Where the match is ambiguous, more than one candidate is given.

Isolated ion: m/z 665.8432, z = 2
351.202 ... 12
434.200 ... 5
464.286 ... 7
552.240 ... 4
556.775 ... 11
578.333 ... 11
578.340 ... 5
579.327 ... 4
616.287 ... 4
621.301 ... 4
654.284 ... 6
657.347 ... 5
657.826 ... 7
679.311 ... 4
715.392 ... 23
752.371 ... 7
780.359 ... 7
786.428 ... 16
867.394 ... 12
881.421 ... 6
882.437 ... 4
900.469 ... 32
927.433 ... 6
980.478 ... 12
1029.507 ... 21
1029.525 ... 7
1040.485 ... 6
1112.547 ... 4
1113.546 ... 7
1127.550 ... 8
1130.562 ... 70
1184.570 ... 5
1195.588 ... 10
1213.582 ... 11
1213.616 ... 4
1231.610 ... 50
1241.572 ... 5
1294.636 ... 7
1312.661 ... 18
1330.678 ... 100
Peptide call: VTTENAHNIFGK
Confidence: very high
Could also be: nothing close
PTMs: none; Calculated monoisotopic mass: 1329.6677 Da; Cleavages seen: 11 of 11; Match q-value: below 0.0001; Measured neutral mass: 1329.672 Da; Residues the ladder does not order: none
Ions assigned:
351.202 ... 12 <y3>
434.200 ... 5 <b8^2>
464.286 ... 7 <y4>
552.240 ... 4 <unknown>
556.775 ... 11 <y10-H2O^2>
578.333 ... 11 <y5>
578.340 ... 5 <unknown>
579.327 ... 4 <unknown>
616.287 ... 4 <b6>
621.301 ... 4 <unknown>
654.284 ... 6 <unknown>
657.347 ... 5 <unknown>
657.826 ... 7 <unknown>
679.311 ... 4 <unknown>
715.392 ... 23 <y6>
752.371 ... 7 <unknown>
780.359 ... 7 <unknown>
786.428 ... 16 <y7>
867.394 ... 12 <b8>
881.421 ... 6 <unknown>
882.437 ... 4 <unknown>
900.469 ... 32 <y8>
927.433 ... 6 <unknown>
980.478 ... 12 <b9>
1029.507 ... 21 <y9>
1029.525 ... 7 <unknown>
1040.485 ... 6 <unknown>
1112.547 ... 4 <y10-H2O>
1113.546 ... 7 <y10-NH3>
1127.550 ... 8 <b10>
1130.562 ... 70 <y10>
1184.570 ... 5 <b11>
1195.588 ... 10 <unknown>
1213.582 ... 11 <y11-H2O>
1213.616 ... 4 <unknown>
1231.610 ... 50 <y11>
1241.572 ... 5 <unknown>
1294.636 ... 7 <unknown>
1312.661 ... 18 <unknown>
1330.678 ... 100 <parent>

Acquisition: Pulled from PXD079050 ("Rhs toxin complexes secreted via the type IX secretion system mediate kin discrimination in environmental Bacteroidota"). Sample species: Chryseobacterium nematophagum. Sample details: material: culture supernatant (secreted proteins); time: overnight culture; extract: TCA precipitation. Enzyme: trypsin. MS used: timsTOF HT.